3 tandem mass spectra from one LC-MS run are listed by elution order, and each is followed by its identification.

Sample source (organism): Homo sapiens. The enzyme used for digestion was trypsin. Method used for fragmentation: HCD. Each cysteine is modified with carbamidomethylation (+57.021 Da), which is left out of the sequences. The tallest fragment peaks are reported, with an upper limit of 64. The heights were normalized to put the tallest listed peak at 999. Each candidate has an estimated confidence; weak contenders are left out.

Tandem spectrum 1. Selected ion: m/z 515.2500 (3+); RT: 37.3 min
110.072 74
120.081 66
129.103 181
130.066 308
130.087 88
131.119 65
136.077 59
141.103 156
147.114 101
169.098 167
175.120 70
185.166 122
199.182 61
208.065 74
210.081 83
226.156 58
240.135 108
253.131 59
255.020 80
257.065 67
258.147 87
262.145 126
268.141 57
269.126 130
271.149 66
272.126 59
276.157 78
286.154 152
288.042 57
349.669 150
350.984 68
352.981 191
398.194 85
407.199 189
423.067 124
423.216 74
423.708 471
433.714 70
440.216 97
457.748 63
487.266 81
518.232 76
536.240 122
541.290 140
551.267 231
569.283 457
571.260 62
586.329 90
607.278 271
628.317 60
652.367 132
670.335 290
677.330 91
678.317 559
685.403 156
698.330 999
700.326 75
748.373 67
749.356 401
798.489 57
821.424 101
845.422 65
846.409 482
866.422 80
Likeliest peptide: ERPWEPAAAQ[Deamidated]MEK [very high]
Share of listed intensity explained: 66%
Bonds covered: 10 of 12
Annotated peaks: y_1 147.11; y_2 276.16; y_3 407.20; y_4 536.24; y_5 607.28; y_6 678.32; y_7 749.36; y_8 846.41; y_8++ 423.71; b_2 286.15; b_4 569.28; b_5 698.33; b_5++ 349.67; b_6++ 398.19; b_7 866.42; b_7++ 433.71; y_1-H2O 129.10; y_1-NH3 130.09; y_2-H2O 258.15; y_4-H2O 518.23; b_2-H2O 268.14; b_2-NH3 269.13; a_4 541.29; a_5 670.34; int(PA-CO) 141.10; int(PA) 169.10; int(PAA) 240.14; int(AAQ[Deamidated]) 272.13; int(PAAAQ[Deamidated]) 440.22; int(PAAAQ[Deamidated]M) 571.26

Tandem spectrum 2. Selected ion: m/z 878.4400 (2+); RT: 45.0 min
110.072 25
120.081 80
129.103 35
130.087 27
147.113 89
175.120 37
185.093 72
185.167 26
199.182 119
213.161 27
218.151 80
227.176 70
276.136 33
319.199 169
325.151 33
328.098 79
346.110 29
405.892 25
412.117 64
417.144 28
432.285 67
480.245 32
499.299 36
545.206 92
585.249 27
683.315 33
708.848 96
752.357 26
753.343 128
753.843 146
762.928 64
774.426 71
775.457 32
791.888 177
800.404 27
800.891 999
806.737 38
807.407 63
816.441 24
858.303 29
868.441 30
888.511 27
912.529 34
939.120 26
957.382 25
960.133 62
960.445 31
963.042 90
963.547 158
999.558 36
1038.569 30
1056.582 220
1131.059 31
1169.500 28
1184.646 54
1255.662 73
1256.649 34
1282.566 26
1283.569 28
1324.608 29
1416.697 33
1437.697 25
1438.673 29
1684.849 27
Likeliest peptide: [Carbamyl]-LPSCAQGSHTELLTAK [high]
Share of listed intensity explained: 27%
Bonds covered: 11 of 15
Annotated peaks: y_1 147.11; y_2 218.15; y_3 319.20; y_4 432.29; y_7 775.46; y_8 912.53; y_9 999.56; y_10 1056.58; y_11 1184.65; y_12 1255.66; y_15++ 800.40; b_12 1324.61; b_13 1437.70; y_1-NH3 130.09; y_10-H2O 1038.57; y_15-NH3++ 791.89; a_1 129.10; imm(H) 110.07

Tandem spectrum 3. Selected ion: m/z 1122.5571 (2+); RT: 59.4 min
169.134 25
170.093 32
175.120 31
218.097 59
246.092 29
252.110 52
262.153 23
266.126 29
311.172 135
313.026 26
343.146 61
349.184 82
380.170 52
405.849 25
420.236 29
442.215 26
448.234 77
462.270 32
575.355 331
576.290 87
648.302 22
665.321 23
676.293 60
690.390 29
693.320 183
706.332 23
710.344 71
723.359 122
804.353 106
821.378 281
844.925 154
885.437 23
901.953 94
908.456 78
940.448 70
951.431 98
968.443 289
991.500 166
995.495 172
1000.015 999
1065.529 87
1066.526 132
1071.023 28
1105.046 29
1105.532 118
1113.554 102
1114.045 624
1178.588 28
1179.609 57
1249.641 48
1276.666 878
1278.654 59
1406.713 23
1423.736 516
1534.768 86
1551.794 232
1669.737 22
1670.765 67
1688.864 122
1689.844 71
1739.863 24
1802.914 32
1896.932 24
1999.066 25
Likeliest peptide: NMPVNHQFPLASSMDLLSSR [very high]
Share of listed intensity explained: 88%
Bonds covered: 17 of 19
Annotated peaks: y_1 175.12; y_2 262.15; y_3 349.18; y_4 462.27; y_5 575.36; y_8 908.46; y_9 995.50; y_10 1066.53; y_11 1179.61; y_12 1276.67; y_13 1423.74; y_14 1551.79; y_15 1688.86; y_15++ 844.93; y_16++ 901.95; y_18++ 1000.02; y_19++ 1065.53; b_2 246.09; b_3 343.15; b_4 442.22; b_6 693.32; b_7 821.38; b_8 968.44; b_10 1178.59; y_13-NH3 1406.71; y_14-NH3 1534.77; y_18-NH3++ 991.50; b_6-NH3 676.29; b_7-NH3 804.35; a_2 218.10; a_6 665.32; a_8 940.45; precursor-H2O++ 1113.55; precursor-NH3++ 1114.05; int(NH) 252.11; int(HQ) 266.13; int(PVN) 311.17; int(NHQ) 380.17; int(PVNH) 448.23; int(PVNHQ) 576.29; int(PVNHQF) 723.36